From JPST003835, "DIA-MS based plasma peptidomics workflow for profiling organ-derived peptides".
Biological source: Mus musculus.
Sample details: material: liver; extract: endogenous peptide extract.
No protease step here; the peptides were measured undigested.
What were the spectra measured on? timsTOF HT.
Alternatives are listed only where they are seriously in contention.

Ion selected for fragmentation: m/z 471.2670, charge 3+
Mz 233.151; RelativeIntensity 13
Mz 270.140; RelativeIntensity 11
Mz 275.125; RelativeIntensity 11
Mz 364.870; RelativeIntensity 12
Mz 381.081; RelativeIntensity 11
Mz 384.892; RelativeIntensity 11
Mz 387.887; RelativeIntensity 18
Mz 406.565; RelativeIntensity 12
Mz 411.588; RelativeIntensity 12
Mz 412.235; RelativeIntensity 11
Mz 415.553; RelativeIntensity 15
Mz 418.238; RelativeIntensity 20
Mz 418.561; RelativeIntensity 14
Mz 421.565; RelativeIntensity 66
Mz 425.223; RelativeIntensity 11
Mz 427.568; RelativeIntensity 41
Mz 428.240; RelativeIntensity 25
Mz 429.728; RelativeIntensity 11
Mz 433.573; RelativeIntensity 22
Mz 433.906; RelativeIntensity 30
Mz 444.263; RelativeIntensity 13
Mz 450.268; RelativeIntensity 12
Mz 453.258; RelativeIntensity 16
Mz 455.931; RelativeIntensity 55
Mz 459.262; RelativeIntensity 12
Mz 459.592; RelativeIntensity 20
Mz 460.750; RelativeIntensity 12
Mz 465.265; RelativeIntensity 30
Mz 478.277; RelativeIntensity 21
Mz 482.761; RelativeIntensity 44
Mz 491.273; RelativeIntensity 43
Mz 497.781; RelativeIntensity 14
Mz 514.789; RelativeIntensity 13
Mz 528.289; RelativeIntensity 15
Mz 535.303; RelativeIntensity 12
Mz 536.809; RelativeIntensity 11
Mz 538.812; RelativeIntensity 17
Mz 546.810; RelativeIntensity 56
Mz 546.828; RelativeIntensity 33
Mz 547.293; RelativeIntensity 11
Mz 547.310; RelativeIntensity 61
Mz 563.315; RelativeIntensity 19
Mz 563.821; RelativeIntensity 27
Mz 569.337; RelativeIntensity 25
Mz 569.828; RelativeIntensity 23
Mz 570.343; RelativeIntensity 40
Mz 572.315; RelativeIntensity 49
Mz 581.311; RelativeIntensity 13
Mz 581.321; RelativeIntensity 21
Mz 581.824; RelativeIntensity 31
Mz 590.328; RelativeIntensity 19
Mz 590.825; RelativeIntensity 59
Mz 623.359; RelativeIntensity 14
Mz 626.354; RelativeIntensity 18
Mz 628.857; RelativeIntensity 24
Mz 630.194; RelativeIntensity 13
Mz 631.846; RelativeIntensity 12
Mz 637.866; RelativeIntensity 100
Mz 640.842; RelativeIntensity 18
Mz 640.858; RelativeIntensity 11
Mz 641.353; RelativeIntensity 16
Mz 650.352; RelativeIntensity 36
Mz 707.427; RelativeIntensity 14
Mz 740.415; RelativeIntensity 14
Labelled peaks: y11^2+ at 637.866 | b9^2+ M+1 at 547.310 | b9^2+ at 546.810 | b8^2+ at 482.761 | precursor-18^3+ at 465.265 | y10^2+ at 569.337 | y11-18^2+ at 628.857 | b10-18^2+ at 581.321 | b10^2+ at 590.328 | b5-17 at 626.354 | b11^2+ at 640.842 | y2 at 233.151 | y5 at 535.303 | b11-18^2+ at 631.846 | b2 at 275.125
Leading candidate: HHLRVSFSKSTI
Reliability: confident
Modified residues: none
Mass error: +4.2 ppm
Share of listed intensity explained: 31%
Bonds covered: 7 of 11
Measured neutral mass: 1410.779 Da